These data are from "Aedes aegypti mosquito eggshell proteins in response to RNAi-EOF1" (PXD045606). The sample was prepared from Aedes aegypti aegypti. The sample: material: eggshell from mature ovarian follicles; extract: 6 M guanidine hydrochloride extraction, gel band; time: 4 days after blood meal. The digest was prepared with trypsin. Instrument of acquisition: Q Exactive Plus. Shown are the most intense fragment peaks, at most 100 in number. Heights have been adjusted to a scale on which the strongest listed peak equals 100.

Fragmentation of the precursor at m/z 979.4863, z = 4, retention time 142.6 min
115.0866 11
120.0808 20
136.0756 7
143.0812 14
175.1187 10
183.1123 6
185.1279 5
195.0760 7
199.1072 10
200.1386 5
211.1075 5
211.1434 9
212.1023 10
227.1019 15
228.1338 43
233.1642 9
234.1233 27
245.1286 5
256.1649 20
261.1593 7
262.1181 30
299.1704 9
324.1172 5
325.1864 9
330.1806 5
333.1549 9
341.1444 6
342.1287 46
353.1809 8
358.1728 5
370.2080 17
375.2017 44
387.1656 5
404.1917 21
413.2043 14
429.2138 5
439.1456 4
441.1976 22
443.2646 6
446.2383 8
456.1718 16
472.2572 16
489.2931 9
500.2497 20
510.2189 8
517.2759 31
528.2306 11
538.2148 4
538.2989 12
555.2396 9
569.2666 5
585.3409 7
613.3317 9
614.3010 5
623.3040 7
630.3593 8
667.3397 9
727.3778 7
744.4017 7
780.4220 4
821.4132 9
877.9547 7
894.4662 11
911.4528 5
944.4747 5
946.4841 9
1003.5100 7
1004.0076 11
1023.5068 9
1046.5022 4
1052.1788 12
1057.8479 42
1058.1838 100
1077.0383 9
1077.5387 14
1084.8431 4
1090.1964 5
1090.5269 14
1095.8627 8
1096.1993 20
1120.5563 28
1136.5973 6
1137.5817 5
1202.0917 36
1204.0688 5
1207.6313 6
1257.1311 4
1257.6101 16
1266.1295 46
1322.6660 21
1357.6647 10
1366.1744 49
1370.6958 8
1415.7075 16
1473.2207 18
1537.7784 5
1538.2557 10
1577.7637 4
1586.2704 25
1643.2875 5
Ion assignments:
175.1187	y1
538.2989	y4
667.3397	y5
780.4220	y6
894.4662	y7
1023.5068	y8
1136.5973	y9
1207.6313	y10
1370.6958	y11
821.4132	y13++
877.9547	y14++
946.4841	y15++
1003.5100	y16++
1077.0383	y17++
1120.5563	y18++
1202.0917	y19++
1322.6660	y21++
1366.1744	y22++
1415.7075	y23++
1473.2207	y24++
1586.2704	y26++
1057.8479	y26+++
1643.2875	y27++
1095.8627	y27+++
143.0812	b2
256.1649	b3
370.2080	b4
517.2759	b5
630.3593	b6
744.4017	b7
1257.6101	y20-NH3++
1357.6647	y22-NH3++
1577.7637	y26-NH3++
353.1809	b4-NH3
500.2497	b5-NH3
613.3317	b6-NH3
727.3778	b7-NH3
115.0866	a2
185.1279	int AI
199.1072	int PE-CO
200.1386	int IN-CO
212.1023	int NP
227.1019	int PE
228.1338	int IN
233.1642	int FL-CO
234.1233	int NF-CO
261.1593	int FL
262.1181	int NF
299.1704	int AIN
324.1172	int PED-H2O
325.1864	int LNP
341.1444	int NPE
342.1287	int PED
375.2017	int INF
441.1976	int PEDV
446.2383	int AINF
456.1718	int NPED
472.2572	int FLNP
528.2306	int PEDVS
120.0808	immonium F
136.0756	immonium Y
1004.0076	y16++ M+1
1058.1838	y26+++ M+1
1077.5387	y17++ M+1
1096.1993	y27+++ M+1
Ranking:
1. AAINFLNPEDVSIQYSFNHIRDYALENLELSYR	confident, 99%
Mods: none | Molecular formula: C177H264N46O55 | Precursor error: -2.9 ppm | Matched intensity: 79% | Backbone bonds with an ion: 26 of 32 | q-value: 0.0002 | Order not fixed by the main ion series: P8-E9, I13-Q14, R21-D22, L30-Y32